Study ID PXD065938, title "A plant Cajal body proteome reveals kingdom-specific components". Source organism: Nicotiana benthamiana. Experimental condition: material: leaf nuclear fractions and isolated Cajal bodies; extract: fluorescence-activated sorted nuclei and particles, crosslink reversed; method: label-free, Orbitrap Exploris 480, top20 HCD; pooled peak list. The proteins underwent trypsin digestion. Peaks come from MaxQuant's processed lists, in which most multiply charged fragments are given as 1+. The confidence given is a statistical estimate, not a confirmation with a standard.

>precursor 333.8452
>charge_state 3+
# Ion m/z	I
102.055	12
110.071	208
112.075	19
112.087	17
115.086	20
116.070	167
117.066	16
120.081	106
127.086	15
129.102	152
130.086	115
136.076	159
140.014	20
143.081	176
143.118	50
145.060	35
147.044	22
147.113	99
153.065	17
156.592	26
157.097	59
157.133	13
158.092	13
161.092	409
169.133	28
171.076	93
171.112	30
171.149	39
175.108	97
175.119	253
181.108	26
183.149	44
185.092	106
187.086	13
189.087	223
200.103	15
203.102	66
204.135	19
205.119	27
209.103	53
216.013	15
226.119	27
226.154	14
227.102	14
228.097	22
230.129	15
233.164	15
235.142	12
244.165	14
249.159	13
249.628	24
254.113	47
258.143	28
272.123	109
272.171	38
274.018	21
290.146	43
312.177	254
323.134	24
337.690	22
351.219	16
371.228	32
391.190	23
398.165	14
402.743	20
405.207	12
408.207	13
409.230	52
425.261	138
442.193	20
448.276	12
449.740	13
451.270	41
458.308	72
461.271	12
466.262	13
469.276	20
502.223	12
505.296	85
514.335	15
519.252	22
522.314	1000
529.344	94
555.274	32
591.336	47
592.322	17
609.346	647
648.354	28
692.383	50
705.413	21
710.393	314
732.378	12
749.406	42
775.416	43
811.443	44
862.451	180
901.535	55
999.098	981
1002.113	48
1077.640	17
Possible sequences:
1) TSTTSPIHR: 99%
PTMs: none | Calculated monoisotopic mass: 998.5145 Da | Precursor neutral mass: 998.514 Da | Cleavage: one end was not made by the enzyme | Residues whose order the peaks leave open: none
Annotated peaks:
m/z 110.071: imm. H
m/z 112.087: imm. R-NH3
m/z 156.592: y2^2
m/z 157.097: internal SP-CO
m/z 158.092: y1-NH3
m/z 161.092: a2
m/z 171.076: b2-H2O
m/z 175.108: internal TT-CO
m/z 175.119: y1
m/z 185.092: internal SP
m/z 189.087: b2
m/z 203.102: internal TT
m/z 272.123: b3-H2O
m/z 312.177: y2
m/z 425.261: y3
m/z 449.740: y8^2
m/z 522.314: y4
m/z 591.336: y5-H2O
m/z 592.322: y5-NH3
m/z 609.346: y5
m/z 692.383: y6-H2O
m/z 710.393: y6
m/z 811.443: y7